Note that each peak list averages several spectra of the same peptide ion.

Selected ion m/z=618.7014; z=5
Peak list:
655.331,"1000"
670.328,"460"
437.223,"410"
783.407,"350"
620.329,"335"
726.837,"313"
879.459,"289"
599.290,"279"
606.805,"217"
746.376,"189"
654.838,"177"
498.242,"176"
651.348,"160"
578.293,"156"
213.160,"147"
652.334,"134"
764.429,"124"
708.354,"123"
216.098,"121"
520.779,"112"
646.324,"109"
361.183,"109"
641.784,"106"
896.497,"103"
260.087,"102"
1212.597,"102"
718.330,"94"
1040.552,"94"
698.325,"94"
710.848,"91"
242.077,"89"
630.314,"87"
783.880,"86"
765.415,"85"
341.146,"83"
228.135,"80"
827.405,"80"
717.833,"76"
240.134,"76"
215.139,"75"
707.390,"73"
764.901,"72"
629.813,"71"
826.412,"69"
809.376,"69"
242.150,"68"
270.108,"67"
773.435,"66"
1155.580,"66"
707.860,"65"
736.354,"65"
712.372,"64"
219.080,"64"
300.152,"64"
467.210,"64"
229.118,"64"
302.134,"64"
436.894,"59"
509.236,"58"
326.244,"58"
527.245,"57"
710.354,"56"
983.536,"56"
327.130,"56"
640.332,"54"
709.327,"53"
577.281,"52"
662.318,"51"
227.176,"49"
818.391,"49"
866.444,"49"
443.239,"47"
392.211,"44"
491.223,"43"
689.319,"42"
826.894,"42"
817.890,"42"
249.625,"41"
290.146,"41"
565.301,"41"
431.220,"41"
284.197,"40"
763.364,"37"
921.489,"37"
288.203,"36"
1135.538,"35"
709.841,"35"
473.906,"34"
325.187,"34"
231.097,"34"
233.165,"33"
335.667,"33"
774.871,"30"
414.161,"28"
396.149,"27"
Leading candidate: FTANSMNCLTEALGLSQPGNGSLLATHADR
Chance of being right: 0.90
Elemental formula: C129H209N39O45S2
Calculated monoisotopic mass: 3088.4706 Da
Protein match: Dihydroxy-acid dehydratase (ilvD, P05791)
Protein positions: 199-228
Organism: Escherichia coli
Residues whose order the peaks leave open: F1-Q17, P18-N20, D29-R30
Marked peaks:
| m/z | ion |
|---|---|
| 242.15 | internal ALG |
| 249.63 | y4^2 |
| 284.20 | internal LGL |
| 290.15 | y2 |
| 300.15 | y5^2 |
| 302.13 | internal TEA |
| 335.67 | y6^2 |
| 361.18 | y3 |
| 392.21 | y7^2 |
| 436.89 | y13^3 |
| 498.24 | y4 |
| 520.78 | y10^2 |
| 599.29 | y5 |
| 646.32 | y13-NH3^2 |
| 654.84 | y13^2 |
| 670.33 | y6 |
| 710.35 | y14-NH3^2 |
| 710.85 | y14-NH3^2 M+1 |
| 783.41 | y7 |
| 896.50 | y8 |
| 983.54 | y9 |
| 1040.55 | y10 |

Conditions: Sample species: Escherichia coli. For these spectra the fragmentation method was HCD.